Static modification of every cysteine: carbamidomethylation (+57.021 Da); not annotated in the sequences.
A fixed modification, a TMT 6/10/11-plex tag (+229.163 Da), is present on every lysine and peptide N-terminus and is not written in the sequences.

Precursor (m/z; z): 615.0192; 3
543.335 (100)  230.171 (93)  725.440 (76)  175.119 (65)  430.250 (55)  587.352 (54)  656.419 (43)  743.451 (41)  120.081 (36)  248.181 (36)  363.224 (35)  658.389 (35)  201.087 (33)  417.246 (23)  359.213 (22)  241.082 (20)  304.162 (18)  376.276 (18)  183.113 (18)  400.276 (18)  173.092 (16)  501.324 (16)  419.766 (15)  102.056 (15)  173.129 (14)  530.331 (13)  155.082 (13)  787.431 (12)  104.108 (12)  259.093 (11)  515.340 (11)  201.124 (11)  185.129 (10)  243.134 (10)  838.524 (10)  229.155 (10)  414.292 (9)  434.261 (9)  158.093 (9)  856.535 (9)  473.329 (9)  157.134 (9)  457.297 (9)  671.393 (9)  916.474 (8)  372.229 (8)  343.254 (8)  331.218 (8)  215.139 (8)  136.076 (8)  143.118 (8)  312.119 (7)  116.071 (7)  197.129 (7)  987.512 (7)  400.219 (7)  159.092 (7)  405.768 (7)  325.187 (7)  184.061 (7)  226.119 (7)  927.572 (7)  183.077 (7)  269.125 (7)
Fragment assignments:
175.119	y1 +R
304.162	y2 +E
417.246	y3 +L
530.331	y4 +L
587.352	y5 +G
658.389	y6 +A
787.431	y7 +E
916.474	y8 +E
987.512	y9 +A
359.213	b1 +E
430.250	b2 +A
543.335	b3 +L
656.419	b4 +L
743.451	b5 +S
856.535	b6 +L
927.572	b7 +A
158.093	y1-17
400.219	y3-17
725.440	b5-18
838.524	b6-18
331.218	a1
515.340	a3
157.134	int. AL-28
173.092	int. AE-28
173.129	int. LS-28
183.077	int. AE-18
183.113	int. LS-18
185.129	int. AL
201.087	int. AE
201.124	int. LS
215.139	int. LE-28
241.082	int. EE-18
243.134	int. LE
259.093	int. EE
102.056	Imm-E
230.171	tag ion
Proposed sequence: EALLSLAEEAGLLER
Estimated probability: 99%
Modifications: only the fixed ones | Chemical formula: C78[13C]4H140N19[15N]O27 | Calculated monoisotopic mass: 1842.0301 Da | Precursor mass error: +3.1 ppm | Bond coverage: 14 of 14

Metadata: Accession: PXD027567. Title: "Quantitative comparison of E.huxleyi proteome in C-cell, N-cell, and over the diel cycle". The sample derives from Emiliania huxleyi. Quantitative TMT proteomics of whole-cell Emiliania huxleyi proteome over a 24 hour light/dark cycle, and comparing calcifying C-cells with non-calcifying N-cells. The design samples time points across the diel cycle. The digestion used trypsin. Mass spectrometer Q Exactive HF, fragmentation HCD.